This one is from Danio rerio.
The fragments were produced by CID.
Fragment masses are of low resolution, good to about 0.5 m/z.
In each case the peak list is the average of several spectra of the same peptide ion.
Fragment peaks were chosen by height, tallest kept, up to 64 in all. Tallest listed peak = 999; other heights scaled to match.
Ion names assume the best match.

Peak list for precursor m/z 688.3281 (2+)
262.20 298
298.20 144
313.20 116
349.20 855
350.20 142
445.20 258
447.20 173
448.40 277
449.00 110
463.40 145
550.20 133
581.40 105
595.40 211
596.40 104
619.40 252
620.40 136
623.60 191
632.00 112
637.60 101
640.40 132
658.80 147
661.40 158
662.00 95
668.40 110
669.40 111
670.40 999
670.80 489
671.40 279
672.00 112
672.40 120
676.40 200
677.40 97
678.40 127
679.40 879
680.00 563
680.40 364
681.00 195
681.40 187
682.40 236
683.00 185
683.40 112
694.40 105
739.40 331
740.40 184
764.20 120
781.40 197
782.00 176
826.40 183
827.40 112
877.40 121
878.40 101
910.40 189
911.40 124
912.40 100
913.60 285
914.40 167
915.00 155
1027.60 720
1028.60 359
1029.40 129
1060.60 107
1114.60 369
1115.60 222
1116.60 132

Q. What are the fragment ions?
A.
262.20  y2
349.20  y3
448.40  y4
595.40  y5
682.40  y6
739.40  y7
826.40  y8
913.60  y9
1060.60  y10
581.40  y11^2
632.00  y12^2
463.40  b4
550.20  b5
694.40  b7
781.40  b8
1027.60  b10
1114.60  b11
298.20  b3-18
445.20  b4-18
619.40  b6-18
676.40  b7-18
910.40  b9-18
679.40  prec-18^2
350.20  y3 13C
596.40  y5 13C
620.40  b6-18 13C
677.40  b7-18 13C
740.40  y7 13C
827.40  y8 13C
911.40  b9-18 13C
914.40  y9 13C
1028.60  b10 13C
1115.60  b11 13C

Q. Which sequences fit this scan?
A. [+42.0106]-ATTFSSGSFVSSR
Reliability: 99%

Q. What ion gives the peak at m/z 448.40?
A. mz=448.40; ion=y4; description=the last 4 residues (VSSR), charge 1+